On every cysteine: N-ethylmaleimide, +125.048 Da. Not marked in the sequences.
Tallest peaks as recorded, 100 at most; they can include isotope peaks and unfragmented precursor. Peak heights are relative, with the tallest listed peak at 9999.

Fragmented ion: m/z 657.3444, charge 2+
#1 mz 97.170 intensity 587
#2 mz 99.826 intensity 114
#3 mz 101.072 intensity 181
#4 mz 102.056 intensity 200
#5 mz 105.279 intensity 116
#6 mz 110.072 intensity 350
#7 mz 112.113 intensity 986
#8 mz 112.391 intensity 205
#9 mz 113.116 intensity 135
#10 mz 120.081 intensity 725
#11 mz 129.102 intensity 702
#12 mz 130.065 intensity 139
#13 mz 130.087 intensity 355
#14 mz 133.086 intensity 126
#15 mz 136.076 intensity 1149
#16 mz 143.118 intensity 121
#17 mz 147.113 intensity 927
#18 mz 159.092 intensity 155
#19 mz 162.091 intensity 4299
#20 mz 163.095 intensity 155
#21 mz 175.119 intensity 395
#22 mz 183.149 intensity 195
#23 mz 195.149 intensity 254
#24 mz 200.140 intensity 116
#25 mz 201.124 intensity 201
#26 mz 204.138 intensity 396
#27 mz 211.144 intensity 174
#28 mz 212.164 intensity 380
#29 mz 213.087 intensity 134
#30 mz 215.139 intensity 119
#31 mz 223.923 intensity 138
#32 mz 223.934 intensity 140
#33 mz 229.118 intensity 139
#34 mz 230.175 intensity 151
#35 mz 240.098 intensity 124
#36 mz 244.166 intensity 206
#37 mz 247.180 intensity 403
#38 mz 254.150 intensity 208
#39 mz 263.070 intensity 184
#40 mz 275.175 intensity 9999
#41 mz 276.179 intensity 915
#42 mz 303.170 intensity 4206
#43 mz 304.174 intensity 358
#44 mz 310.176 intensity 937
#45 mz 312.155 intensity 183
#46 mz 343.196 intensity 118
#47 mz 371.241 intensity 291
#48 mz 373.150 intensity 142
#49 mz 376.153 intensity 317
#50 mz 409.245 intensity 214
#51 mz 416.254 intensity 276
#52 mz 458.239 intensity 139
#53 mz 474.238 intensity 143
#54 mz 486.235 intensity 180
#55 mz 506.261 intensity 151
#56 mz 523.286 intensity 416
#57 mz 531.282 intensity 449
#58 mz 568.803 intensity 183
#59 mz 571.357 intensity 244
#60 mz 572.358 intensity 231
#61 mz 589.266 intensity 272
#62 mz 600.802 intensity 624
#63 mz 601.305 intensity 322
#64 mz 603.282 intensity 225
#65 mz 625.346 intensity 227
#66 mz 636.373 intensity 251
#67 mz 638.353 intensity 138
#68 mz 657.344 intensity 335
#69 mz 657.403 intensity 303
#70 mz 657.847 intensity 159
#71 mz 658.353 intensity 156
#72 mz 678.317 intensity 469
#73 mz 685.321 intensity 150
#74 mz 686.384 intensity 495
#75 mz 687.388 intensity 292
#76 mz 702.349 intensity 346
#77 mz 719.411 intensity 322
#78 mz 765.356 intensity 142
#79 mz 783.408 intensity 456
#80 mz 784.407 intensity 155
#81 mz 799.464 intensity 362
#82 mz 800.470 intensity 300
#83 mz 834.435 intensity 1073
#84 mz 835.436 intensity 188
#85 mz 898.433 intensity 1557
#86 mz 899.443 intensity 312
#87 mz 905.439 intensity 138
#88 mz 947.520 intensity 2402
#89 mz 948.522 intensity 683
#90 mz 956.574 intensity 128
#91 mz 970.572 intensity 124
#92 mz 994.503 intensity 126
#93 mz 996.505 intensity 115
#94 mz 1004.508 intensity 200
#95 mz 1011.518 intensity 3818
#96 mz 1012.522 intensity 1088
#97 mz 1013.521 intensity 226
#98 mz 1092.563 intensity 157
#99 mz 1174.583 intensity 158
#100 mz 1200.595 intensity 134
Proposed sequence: [+26.0157]-IYLDM[+15.9949]LNVYK
Match probability: 0.65
Measured neutral mass: 1312.674 Da
Fragment assignments:
a2	275.175
b2	303.170
y8	1011.518
y8-CH4SO	947.520
y7	898.433
immonium Y	136.076
y8 isotope	1012.522
y7-CH4SO	834.435
a1	112.113
y2	310.176
y1	147.113
a2 isotope	276.179
y1-H2O	129.102
y8-CH4SO isotope	948.522
b5	678.317
y6	783.408
b4	531.282
y4	523.286
b2 isotope	304.174
y1-NH3	130.087
precursor++	657.344
y6-CH4SO	719.411
internal LDM[+15.9949]	376.153
y7 isotope	899.443
b3	416.254
y5	636.373
precursor-CH4SO++	625.346
y8 2nd isotope	1013.521
y3	409.245
internal LD-CO	201.124
b8	1004.508
y7-CH4SO isotope	835.436
internal DM[+15.9949]	263.070
precursor++ isotope	657.847
y9	1174.583
precursor++ 2nd isotope	658.353
y6 isotope	784.407
y8++	506.261
internal M[+15.9949]LNV	474.238
internal LD	229.118
b7	905.439
a1 isotope	113.116

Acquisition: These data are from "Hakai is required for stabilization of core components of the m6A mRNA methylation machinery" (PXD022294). This one is from Drosophila melanogaster. Sample conditions: strain: S2R+; material: cells; genotype: control knockdown (lacZ dsRNA). Cleavage enzyme: trypsin. The instrument in this experiment was Q Exactive Plus; ions were fragmented by HCD.